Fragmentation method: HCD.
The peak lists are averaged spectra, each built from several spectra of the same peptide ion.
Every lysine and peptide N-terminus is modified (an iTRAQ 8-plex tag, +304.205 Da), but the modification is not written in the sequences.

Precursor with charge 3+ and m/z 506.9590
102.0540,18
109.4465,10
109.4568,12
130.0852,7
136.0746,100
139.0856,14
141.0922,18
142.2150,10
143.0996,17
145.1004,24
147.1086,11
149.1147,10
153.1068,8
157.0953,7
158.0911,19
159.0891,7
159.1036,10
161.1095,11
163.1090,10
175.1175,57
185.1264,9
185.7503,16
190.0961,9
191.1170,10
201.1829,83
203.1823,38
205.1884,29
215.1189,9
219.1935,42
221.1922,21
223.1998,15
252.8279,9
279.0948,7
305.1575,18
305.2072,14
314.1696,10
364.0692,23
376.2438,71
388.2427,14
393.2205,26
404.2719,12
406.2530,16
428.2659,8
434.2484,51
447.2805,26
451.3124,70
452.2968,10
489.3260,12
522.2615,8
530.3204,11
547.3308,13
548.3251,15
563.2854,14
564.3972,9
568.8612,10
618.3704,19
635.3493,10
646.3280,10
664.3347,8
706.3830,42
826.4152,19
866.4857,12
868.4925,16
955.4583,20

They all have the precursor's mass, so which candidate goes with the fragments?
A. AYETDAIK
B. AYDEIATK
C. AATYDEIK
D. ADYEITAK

The answer is AATYDEIK, option C.

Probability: 0.99
Annotation: 451.3124 (y_1), 564.3972 (y_2), 376.2438 (b_1), 447.2805 (b_2), 548.3251 (b_3), 826.4152 (b_5), 955.4583 (b_6), 530.3204 (b_3-H2O), 102.0540 (immonium E), 136.0746 (immonium Y), 305.2072 (intact tag)